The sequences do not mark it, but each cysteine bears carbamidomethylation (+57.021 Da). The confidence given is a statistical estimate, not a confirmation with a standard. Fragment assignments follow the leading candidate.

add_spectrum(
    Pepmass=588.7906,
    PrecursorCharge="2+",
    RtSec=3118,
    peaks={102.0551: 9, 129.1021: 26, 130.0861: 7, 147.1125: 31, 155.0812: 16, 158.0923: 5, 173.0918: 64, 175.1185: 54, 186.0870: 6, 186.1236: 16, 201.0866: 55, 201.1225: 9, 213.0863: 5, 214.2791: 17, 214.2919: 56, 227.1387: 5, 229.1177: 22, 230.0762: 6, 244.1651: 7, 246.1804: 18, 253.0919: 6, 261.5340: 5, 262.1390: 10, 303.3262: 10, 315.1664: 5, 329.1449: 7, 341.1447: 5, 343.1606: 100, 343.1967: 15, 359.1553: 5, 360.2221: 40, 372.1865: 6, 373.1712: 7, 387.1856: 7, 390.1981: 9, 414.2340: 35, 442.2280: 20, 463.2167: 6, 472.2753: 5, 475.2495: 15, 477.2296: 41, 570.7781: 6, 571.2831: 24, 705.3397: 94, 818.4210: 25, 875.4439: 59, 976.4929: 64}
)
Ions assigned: imm E = 102.0551, y1-H2O = 129.1021, y1-NH3 = 130.0861, y1 = 147.1125, a2 = 173.0918, b2 = 201.0866, LS internal = 201.1225, ID internal = 229.1177, y2 = 262.1390, b4-H2O = 341.1447, b4 = 359.1553, y3-H2O = 372.1865, y3-NH3 = 373.1712, TGID internal = 387.1856, y3 = 390.1981, y4 = 477.2296, y6 = 705.3397, y7 = 818.4210, y8 = 875.4439, y9 = 976.4929
Suggested sequence: AETGIDLSQDK (prob. 99%)
PTMs: none | Chemical formula: C48H81N13O21 | Calculated mass: 1175.5670 Da | Precursor error: -0.3 ppm | Bond coverage: 8 of 10 | Measured neutral mass: 1175.567 Da | Order taken from the database: A1-E2, D6-L7

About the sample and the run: The biological material was derived from Nautilia sp. PV-1. The enzyme used for digestion was trypsin. Instrument: Q Exactive HF.